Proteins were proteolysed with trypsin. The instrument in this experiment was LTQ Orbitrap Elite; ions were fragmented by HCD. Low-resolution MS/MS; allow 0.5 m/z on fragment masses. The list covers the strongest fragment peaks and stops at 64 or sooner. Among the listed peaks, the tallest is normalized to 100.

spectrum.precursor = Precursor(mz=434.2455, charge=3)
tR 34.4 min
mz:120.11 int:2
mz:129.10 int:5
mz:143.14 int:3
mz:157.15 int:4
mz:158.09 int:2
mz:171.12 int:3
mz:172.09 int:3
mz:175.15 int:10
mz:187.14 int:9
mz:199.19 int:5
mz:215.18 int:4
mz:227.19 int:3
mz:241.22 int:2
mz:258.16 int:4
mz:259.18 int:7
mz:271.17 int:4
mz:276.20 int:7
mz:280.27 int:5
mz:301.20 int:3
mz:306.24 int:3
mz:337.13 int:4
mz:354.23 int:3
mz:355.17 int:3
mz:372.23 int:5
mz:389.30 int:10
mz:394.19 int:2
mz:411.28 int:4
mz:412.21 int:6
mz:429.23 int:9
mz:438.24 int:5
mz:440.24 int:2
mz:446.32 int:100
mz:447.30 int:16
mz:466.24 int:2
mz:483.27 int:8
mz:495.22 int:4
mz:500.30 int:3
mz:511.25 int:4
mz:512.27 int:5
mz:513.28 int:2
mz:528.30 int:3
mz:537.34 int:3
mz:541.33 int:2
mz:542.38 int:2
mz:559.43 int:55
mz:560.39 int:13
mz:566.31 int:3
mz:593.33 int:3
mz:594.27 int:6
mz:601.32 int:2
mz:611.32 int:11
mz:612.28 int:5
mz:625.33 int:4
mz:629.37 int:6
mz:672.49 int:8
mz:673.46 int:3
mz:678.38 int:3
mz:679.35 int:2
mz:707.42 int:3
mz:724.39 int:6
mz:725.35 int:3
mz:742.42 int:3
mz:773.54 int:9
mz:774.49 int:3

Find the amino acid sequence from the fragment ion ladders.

Precursor neutral mass is 1299.715 Da (m/z 434.2455, charge state 3+).

Take water plus a proton (19.018) as the start and read the y series from the C-terminus:
y1 175.15: +156.13 = R
y2 276.20: +101.05 = T
y3 389.30: +113.10 = L/I
y4 446.32: +57.02 = G
y5 559.43: +113.11 = L/I
y6 672.49: +113.06 = L/I
y7 773.54: +101.05 = T
Step from the final y ion to the whole peptide (MH+): 527.18 = an open gap

The b series goes from the N-terminus, and its starting value is a proton (1.007):
b? 129.10: +128.09 = a gap that may be K/Q, or A + G (this step gives no order)
b? 429.23: +300.13 = a gap that may be H + Y, or N + W (this step gives no order)
b? 528.30: +99.07 = V
b? 629.37: +101.07 = T
b? 742.42: +113.05 = L/I

These steps get as far as (128.09 Da)(300.13 Da)VTLLGLTR, leaving the gaps open. Any L could be I.

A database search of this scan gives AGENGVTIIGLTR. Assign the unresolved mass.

128.09 Da is AG, whose residues add up to 128.059.
300.13 Da is ENG, whose residues add up to 300.107.
Total: 1299.715 Da calculated, 1299.715 Da from the precursor.

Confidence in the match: 99%
Fragment annotation:
| m/z | ion |
|---|---|
| 446.32 | y4 |
| 559.43 | y5 |
| 447.30 | y4 13C |
| 560.39 | y5 13C |
| 611.32 | b7-H2O |
| 175.15 | y1 |
| 389.30 | y3 |
| 429.23 | b5 |
| 773.54 | y7 |
| 672.49 | y6 |
| 276.20 | y2 |
| 412.21 | b5-NH3 |
| 629.37 | b7 |
| 129.10 | b2 |
| 157.15 | y1-H2O |
| 355.17 | b4-NH3 |
| 354.23 | b4-H2O |
| 528.30 | b6 |
| 673.46 | y6 13C |
| 774.49 | y7 13C |
| 742.42 | b8 |
| 542.38 | y5-NH3 |